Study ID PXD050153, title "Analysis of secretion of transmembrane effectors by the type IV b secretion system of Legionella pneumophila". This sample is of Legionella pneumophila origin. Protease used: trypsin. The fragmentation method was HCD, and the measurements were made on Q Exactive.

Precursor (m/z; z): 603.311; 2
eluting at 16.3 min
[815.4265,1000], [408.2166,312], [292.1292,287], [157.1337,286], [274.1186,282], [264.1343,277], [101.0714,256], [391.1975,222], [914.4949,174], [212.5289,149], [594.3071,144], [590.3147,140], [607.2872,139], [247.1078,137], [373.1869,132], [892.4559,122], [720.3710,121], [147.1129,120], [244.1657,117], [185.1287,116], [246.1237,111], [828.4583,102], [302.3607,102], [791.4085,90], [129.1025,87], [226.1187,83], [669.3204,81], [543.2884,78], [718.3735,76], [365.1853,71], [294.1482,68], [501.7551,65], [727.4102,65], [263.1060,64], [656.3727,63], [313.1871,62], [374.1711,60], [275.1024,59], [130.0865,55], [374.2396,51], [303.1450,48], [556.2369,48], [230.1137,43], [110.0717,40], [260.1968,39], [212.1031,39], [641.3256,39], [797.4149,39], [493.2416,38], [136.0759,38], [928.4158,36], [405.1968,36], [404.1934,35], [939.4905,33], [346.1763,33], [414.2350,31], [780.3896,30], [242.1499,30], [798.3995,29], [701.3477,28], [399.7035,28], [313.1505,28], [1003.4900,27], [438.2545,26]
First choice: QYVPQSENLK, confident
Modifications: none
Chemical formula: C53H84N14O18
Theoretical neutral mass: 1204.6088 Da
Matched intensity: 61%
Bonds covered: 7 of 9
Protein's organism: Legionella pneumophila
Precursor neutral mass: 1204.607 Da
Order not fixed by the main ion series: Q1-Y2, S6-E7
Annotated peaks: {"147.1129": "y1", "260.1968": "y2", "374.2396": "y3", "590.3147": "y5", "718.3735": "y6", "815.4265": "y7", "408.2166": "y7++", "914.4949": "y8", "292.1292": "b2", "391.1975": "b3", "129.1025": "y1-H2O", "130.0865": "y1-NH3", "701.3477": "y6-NH3", "797.4149": "y7-H2O", "798.3995": "y7-NH3", "399.7035": "y7-NH3++", "274.1186": "b2-H2O", "275.1024": "b2-NH3", "373.1869": "b3-H2O", "374.1711": "b3-NH3", "928.4158": "b8-H2O", "101.0714": "a1", "264.1343": "a2", "594.3071": "prec-H2O++", "226.1187": "int. PQ", "313.1505": "int. PQS", "556.2369": "int. PQSEN", "669.3204": "int. PQSENL", "136.0759": "imm(Y)"}